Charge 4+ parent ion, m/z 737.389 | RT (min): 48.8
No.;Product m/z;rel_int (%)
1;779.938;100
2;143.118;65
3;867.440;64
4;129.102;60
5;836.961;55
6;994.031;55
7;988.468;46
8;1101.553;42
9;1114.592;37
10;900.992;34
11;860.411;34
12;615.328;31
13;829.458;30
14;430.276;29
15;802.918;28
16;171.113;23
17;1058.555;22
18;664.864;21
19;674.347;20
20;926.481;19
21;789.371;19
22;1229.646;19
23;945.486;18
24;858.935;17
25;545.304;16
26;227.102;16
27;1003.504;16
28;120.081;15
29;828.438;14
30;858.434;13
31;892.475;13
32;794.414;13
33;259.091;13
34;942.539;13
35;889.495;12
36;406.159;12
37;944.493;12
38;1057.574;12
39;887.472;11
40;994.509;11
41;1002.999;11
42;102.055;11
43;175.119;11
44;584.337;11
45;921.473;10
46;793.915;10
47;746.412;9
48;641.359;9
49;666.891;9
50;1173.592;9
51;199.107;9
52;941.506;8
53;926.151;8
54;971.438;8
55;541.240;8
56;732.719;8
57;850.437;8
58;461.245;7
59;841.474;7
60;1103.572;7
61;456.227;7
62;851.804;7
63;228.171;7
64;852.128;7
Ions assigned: 102.055 [immonium E]; 120.081 [immonium F]; 143.118 [a2]; 171.113 [b2]; 175.119 [y1]; 228.171 [int VK]; 259.091 [int EE]; 406.159 [int EEF]; 430.276 [y4]; 456.227 [b5-H2O]; 545.304 [y5]; 615.328 [y11++]; 664.864 [y12++]; 674.347 [y6]; 789.371 [y7]; 793.915 [y14-H2O++]; 794.414 [y14-NH3++]; 802.918 [y14++]; 829.458 [b9]; 850.437 [b17-H2O++]; 858.434 [y15-H2O++]; 858.935 [y15-NH3++]; 860.411 [y8]; 867.440 [y15++]; 926.151 [y26+++]; 926.481 [y26+++ 13C]; 942.539 [b10]; 945.486 [y17++]; 971.438 [y9-NH3]; 988.468 [y9]; 1002.999 [y18++]; 1003.504 [y18++ 13C]; 1057.574 [b11]; 1101.553 [y10]; 1114.592 [b12]; 1229.646 [y11]
Assignment: GICSIKGGLLDGVEEFVKIQADEDGVVR
Match confidence: 0.99
Mods: none
Formula: C128H212N34O43S
Calculated mass: 2945.5168 Da
Intensity explained: 59%
Backbone bonds with an ion: 17 of 27
Source protein: Nucleotidyl transferase domain-containing protein (Amuc_0031, B2UL89)
Taxon: Akkermansia muciniphila
Residues the ladder does not order: G1-I2, C3-L9, E15-F16, G25-V27

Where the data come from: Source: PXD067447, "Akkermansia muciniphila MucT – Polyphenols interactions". Species: Akkermansia muciniphila ATCC BAA-835. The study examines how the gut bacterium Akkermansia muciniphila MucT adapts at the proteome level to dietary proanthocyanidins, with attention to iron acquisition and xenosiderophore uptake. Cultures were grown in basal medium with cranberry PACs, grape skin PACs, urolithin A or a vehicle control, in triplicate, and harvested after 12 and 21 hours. Sample details: strain: MucT (ATCC BAA-835); material: cells; medium: basal medium; treatment: vehicle control; time: 21 h. Digestion enzyme: trypsin. The mass spectrometer used was Orbitrap Exploris 480, with HCD as the fragmentation method.